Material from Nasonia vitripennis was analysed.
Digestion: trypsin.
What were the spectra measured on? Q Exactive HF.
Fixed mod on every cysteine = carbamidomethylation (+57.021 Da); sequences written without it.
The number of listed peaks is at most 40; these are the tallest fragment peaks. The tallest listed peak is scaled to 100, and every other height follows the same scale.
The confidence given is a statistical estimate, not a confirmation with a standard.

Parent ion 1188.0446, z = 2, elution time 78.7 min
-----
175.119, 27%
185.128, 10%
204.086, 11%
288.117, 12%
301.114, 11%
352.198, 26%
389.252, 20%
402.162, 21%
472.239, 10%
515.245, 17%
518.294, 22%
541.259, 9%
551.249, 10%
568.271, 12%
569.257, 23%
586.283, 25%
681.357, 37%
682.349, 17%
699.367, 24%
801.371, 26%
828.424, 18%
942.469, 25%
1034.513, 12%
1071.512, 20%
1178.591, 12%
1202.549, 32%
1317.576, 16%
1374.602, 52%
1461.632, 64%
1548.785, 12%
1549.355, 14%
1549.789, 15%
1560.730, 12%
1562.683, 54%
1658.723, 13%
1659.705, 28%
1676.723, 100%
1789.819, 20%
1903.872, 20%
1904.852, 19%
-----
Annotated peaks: 175.119 (y1), 389.252 (y3), 518.294 (y4), 681.357 (y5), 828.424 (y6), 942.469 (y7), 1071.512 (y8), 1202.549 (y9), 1317.576 (y10), 1374.602 (y11), 1461.632 (y12), 1562.683 (y13), 1676.723 (y14), 1789.819 (y15), 185.128 (b2), 472.239 (b5), 586.283 (b6), 699.367 (b7), 1658.723 (y14-18), 1659.705 (y14-17), 568.271 (b6-18), 569.257 (b6-17), 288.117 (int(TGE)), 301.114 (int(GEN)), 402.162 (int(TGEN))
Match: AITGENINTSGDMENFYETLR
Est. probability: 0.99
Not ruled out: n/a
Modified residues: none; Molecular formula: C100H155N27O38S; Monoisotopic mass: 2374.0747 Da; Precursor mass error: -0.0 ppm; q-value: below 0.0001; Protein: Transgelin (100123559, A0A7M7G979); Protein's organism: Nasonia vitripennis